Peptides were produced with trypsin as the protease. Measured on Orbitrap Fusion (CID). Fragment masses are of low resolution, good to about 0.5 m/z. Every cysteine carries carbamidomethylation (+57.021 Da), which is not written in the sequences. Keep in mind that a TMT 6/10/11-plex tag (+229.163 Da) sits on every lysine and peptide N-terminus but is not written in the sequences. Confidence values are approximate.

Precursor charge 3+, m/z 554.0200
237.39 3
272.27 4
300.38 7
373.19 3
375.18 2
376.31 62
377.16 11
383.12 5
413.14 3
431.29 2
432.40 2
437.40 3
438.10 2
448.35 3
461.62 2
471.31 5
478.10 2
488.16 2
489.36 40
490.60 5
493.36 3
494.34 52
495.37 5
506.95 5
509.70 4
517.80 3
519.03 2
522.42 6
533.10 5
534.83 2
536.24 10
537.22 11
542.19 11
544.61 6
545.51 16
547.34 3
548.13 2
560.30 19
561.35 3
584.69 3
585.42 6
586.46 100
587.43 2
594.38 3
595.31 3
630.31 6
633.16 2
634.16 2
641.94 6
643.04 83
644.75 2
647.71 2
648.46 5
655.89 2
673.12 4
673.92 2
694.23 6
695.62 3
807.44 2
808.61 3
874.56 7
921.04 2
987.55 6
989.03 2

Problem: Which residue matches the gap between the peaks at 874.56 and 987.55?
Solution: Between the peaks lies a gap of 112.99, matching leucine or isoleucine (L/I), for which the residue mass is 113.08.

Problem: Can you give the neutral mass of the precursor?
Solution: 1659.038 Da, the result of (m/z minus 1.00728) times 3.

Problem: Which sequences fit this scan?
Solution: FASLPELLALK (99%)

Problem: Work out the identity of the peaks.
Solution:
376.31 y1
448.35 b2
489.36 y2
494.34 b7^2+
506.95 y7^2+
542.19 b8-H2O^2+ or y3-H2O
560.30 y3
561.35 y3 isotope
586.46 b9^2+
643.04 b10^2+
648.46 b4
874.56 b6
987.55 b7